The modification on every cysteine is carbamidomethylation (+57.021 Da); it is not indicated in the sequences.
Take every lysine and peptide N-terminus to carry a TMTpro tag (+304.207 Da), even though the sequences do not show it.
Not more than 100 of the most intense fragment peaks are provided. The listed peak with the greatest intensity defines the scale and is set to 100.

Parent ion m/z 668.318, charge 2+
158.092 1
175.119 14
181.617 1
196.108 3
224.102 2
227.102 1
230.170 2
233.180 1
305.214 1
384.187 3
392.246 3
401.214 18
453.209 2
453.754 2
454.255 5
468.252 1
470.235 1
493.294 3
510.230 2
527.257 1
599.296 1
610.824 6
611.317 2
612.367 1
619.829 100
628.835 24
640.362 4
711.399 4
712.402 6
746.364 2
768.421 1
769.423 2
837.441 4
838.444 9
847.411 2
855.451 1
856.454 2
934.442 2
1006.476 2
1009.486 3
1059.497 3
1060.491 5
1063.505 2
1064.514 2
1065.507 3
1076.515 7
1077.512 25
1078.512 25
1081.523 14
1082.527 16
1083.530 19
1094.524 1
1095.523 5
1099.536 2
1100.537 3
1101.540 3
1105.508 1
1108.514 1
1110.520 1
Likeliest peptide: STFAGS(ph)PER
Probability correct: 0.99
Mods: phosphorylation on S6
Theoretical neutral mass: 1334.6192 Da
Bonds covered: 7 of 8
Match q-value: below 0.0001
Protein's organism: Homo sapiens
Neutral mass: 1334.621 Da
Peak identities:
158.092 y1-NH3
175.119 y1
305.214 cleaved tag
384.187 y3-NH3
392.246 b1
401.214 y3
470.235 y4-H3PO4
493.294 b2
527.257 y5-H3PO4
612.367 a3
640.362 b3
711.399 b4
768.421 b5
837.441 b6-H3PO4

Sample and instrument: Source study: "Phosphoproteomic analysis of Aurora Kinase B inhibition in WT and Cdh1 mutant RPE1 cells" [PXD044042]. Sample origin: Homo sapiens. Sample conditions: strain: RPE1; material: cells; tmt mix: wild type and Cdh1 mutant, barasertib and untreated. Proteolysis: trypsin. Spectra from Orbitrap Eclipse, fragmentation method HCD.